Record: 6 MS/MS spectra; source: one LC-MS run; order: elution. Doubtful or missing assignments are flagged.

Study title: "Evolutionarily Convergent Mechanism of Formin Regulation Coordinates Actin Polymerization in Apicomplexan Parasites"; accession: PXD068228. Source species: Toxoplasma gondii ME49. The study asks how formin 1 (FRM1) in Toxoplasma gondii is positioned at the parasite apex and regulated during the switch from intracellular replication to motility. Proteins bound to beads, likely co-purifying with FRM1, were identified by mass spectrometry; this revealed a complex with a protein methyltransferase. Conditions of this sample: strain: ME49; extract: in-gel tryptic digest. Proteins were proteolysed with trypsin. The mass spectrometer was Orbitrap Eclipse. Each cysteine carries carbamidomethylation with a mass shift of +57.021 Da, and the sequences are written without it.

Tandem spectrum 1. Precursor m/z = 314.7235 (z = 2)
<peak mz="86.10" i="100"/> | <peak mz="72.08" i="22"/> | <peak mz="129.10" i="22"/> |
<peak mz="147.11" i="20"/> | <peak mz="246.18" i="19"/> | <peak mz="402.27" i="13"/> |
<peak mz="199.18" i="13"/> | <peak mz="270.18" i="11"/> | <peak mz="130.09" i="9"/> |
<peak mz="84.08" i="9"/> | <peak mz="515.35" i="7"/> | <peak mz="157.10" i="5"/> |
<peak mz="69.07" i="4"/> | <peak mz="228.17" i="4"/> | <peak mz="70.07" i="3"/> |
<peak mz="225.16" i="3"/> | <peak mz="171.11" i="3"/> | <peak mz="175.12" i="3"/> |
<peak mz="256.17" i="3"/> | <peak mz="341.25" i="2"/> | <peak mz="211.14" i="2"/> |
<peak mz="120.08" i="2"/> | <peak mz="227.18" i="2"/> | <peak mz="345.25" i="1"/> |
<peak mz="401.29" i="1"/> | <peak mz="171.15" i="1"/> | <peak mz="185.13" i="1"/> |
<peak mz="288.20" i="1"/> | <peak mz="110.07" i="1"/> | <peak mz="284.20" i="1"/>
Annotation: no ion series assigned
Suggested sequence: no reliable match

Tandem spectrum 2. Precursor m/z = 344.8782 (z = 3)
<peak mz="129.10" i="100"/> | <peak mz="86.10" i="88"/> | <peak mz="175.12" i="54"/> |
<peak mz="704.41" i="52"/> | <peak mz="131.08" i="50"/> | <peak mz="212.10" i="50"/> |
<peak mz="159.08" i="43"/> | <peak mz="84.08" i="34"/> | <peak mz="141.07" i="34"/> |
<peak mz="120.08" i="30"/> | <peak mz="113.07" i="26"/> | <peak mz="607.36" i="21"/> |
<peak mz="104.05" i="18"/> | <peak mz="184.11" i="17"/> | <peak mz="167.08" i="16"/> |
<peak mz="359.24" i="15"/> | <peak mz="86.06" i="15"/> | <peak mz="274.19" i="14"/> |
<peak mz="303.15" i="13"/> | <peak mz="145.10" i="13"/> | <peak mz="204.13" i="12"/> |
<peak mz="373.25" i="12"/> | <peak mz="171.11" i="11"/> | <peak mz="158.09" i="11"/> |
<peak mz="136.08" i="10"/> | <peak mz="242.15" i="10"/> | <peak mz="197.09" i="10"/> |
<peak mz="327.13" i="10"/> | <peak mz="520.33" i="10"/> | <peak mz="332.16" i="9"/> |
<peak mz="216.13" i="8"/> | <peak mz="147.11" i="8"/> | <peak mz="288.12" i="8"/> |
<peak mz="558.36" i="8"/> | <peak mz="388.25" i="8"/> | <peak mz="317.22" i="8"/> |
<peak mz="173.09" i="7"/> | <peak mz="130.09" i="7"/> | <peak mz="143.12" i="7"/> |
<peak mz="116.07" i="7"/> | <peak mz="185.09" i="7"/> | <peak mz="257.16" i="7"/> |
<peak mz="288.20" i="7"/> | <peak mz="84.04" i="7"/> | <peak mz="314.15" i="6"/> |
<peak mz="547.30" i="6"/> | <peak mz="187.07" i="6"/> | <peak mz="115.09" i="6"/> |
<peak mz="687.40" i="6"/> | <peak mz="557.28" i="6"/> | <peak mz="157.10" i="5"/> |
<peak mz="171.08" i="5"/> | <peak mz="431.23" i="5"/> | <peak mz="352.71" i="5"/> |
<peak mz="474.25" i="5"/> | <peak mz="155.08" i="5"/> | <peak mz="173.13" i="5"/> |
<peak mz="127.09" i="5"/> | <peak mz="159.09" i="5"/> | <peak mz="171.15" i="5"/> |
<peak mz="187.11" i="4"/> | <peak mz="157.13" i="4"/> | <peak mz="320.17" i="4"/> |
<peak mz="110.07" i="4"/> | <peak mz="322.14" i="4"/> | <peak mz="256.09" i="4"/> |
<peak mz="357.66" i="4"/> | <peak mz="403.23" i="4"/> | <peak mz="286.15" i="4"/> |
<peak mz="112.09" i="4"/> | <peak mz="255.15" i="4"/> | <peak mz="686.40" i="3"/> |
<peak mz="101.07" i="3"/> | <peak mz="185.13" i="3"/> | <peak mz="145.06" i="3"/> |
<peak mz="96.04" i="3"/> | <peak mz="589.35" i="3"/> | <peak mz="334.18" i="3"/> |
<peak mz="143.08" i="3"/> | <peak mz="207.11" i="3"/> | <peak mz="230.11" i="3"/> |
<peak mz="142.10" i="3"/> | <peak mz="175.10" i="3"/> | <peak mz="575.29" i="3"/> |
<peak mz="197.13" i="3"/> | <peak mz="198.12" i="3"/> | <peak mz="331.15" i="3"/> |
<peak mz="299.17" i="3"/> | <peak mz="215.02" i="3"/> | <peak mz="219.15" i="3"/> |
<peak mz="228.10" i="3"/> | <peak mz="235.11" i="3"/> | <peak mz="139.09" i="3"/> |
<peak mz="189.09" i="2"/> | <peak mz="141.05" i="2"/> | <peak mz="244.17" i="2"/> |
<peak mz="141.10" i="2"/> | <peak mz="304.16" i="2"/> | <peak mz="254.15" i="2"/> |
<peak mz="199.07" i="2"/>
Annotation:
m/z 175.12: y1
m/z 274.19: y2
m/z 373.25: y3
m/z 520.33: y4
m/z 607.36: y5
m/z 704.41: y6
m/z 352.71: y6^2
m/z 158.09: y1-17
m/z 257.16: y2-17
m/z 589.35: y5-18
m/z 686.40: y6-18
m/z 173.13: a2
m/z 314.15: internal PSF-18
m/z 332.16: internal PSF
m/z 334.18: internal SFV
m/z 431.23: internal PSFV
m/z 84.08: imm(K-17)
m/z 86.10: imm(L/I)
m/z 112.09: imm(R-17)
m/z 120.08: imm(F)
Suggested sequence: LSKPSFVVR [probable]
Residues the ladder does not order: L1-K3

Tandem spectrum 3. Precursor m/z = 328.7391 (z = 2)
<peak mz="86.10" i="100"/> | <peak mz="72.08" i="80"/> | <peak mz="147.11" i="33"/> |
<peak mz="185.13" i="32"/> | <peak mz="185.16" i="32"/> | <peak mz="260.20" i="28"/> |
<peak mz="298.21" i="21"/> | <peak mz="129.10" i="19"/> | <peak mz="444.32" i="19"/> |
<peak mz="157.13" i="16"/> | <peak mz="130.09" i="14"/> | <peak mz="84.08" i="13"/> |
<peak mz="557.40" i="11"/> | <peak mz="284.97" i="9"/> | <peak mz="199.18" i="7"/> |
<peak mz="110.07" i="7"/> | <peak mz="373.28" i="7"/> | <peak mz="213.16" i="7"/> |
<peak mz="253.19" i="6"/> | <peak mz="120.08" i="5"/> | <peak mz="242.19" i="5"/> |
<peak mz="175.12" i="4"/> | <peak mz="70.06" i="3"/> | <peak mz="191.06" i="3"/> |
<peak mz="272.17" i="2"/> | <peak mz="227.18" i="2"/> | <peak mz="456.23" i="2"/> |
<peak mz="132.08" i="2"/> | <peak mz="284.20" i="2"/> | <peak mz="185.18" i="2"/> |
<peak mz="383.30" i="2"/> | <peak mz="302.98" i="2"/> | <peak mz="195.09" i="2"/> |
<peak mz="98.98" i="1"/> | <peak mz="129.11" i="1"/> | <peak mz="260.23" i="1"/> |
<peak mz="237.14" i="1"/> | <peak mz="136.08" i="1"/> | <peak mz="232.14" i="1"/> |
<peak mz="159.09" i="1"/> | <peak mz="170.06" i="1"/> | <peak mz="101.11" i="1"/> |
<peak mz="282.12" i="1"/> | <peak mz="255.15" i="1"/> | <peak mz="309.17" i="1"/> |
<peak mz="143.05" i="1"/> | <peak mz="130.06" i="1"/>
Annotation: no ion series assigned
Suggested sequence: unidentified

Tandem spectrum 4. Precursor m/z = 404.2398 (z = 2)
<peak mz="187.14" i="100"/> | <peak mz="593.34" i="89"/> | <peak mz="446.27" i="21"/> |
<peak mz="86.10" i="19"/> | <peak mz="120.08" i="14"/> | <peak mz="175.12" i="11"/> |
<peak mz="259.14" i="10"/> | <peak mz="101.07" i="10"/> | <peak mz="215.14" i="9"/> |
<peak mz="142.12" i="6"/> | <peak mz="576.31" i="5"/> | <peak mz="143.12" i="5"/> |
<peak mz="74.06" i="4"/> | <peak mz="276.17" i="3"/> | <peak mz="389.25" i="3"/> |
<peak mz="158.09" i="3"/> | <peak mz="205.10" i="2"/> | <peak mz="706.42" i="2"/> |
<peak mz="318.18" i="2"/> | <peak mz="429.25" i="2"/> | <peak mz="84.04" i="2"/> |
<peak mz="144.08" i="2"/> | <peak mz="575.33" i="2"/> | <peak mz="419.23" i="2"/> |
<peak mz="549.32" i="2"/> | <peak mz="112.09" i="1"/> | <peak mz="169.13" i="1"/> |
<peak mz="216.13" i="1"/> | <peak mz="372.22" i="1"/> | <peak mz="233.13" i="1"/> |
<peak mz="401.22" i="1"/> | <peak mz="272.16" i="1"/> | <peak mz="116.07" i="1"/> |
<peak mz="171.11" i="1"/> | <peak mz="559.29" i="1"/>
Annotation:
m/z 175.12: y1
m/z 276.17: y2
m/z 389.25: y3
m/z 446.27: y4
m/z 593.34: y5
m/z 706.42: y6
m/z 215.14: b2
m/z 419.23: b4
m/z 158.09: y1-17
m/z 259.14: y2-17
m/z 372.22: y3-17
m/z 429.25: y4-17
m/z 575.33: y5-18
m/z 576.31: y5-17
m/z 401.22: b4-18
m/z 74.06: a1
m/z 187.14: a2
m/z 143.12: internal GI-28
m/z 171.11: internal GI
m/z 205.10: internal FG
m/z 272.16: internal GIT
m/z 318.18: internal IFG
m/z 86.10: imm(L/I)
m/z 112.09: imm(R-17)
m/z 120.08: imm(F)
Suggested sequence: TIFGITR [confident]
Residues the ladder does not order: none

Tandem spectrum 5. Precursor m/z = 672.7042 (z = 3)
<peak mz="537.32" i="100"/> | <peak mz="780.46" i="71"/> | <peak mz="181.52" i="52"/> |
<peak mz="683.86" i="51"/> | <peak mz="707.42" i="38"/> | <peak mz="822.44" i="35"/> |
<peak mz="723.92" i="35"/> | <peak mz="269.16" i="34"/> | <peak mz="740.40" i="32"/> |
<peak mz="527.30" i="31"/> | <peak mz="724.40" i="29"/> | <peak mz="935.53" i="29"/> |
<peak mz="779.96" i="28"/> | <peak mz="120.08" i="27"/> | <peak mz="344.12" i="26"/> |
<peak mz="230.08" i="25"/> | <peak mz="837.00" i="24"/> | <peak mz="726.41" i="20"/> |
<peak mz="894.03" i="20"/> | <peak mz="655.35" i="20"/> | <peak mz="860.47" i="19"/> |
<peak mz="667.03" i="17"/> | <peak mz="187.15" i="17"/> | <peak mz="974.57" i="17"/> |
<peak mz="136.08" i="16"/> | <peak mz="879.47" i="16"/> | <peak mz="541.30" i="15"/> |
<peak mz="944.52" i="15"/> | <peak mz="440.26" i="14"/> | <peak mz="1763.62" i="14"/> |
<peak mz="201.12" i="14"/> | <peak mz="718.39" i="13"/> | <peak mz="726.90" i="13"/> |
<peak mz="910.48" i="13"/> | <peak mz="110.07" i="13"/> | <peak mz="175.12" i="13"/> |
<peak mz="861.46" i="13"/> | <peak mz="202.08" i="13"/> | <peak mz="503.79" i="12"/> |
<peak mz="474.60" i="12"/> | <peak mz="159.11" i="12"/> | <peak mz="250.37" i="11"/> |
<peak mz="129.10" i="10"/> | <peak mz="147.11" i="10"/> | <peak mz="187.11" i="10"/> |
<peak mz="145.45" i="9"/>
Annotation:
m/z 175.12: y1
m/z 537.32: y4
m/z 269.16: y4^2
m/z 944.52: y18^2
m/z 718.39: y6-18
m/z 879.47: y17-17^2
m/z 667.03: parent-17^3
m/z 120.08: imm(F)
Suggested sequence: GAIALVSSSVSPPNQASFKR [unlikely]; alternatively EPLLERLRLTM[+15.9949]AEETAK [unlikely]
The fragments do not clearly separate these candidates.

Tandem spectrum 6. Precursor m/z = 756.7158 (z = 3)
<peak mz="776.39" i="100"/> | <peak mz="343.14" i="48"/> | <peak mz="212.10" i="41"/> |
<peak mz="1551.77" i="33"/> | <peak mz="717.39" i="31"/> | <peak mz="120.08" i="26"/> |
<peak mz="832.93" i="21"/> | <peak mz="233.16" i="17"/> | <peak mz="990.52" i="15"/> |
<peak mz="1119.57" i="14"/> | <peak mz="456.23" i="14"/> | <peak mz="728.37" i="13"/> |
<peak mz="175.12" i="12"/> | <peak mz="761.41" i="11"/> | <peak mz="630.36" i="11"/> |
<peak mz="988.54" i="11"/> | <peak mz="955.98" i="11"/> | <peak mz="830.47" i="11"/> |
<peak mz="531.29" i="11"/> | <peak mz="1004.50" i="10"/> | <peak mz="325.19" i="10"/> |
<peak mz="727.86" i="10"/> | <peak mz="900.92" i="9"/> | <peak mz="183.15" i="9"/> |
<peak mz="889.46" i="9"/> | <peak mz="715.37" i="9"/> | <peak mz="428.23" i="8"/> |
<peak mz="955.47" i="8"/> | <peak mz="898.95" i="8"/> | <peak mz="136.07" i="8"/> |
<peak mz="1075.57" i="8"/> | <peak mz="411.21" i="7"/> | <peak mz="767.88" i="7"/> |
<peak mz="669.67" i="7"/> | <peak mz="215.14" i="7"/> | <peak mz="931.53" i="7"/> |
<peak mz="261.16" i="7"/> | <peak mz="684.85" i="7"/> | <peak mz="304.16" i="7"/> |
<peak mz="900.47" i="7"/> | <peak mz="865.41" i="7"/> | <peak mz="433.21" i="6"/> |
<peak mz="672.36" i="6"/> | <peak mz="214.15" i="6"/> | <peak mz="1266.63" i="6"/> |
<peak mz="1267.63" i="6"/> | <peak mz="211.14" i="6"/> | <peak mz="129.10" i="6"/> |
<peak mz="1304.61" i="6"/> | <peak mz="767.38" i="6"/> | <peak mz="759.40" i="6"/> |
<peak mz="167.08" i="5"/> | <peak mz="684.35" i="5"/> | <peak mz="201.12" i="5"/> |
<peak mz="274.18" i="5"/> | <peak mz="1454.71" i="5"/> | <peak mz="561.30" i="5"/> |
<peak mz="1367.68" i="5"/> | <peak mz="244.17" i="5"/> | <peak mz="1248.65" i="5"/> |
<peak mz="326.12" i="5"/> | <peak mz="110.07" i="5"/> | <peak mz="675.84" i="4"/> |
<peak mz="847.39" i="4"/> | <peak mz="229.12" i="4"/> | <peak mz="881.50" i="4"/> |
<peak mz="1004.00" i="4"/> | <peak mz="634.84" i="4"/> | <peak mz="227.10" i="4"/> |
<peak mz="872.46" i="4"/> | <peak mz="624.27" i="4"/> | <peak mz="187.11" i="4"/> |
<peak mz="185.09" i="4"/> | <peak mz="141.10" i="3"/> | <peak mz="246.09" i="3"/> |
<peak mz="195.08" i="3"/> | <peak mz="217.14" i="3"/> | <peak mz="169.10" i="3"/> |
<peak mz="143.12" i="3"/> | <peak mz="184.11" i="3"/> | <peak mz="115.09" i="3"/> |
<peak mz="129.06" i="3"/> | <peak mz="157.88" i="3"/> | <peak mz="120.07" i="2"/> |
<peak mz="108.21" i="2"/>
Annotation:
m/z 175.12: y1
m/z 274.18: y2
m/z 531.29: y4
m/z 630.36: y5
m/z 717.39: y6
m/z 830.47: y7
m/z 931.53: y8
m/z 988.54: y9
m/z 1075.57: y10
m/z 865.41: b7
m/z 847.39: b7-18
m/z 214.15: a2
m/z 120.08: imm(F)
Suggested sequence: QIFM[+15.9949]TLDVDNSGTLSVQEVR [probable]
Residues the ladder does not order: Q1-D7, V8-N10, Q17-E18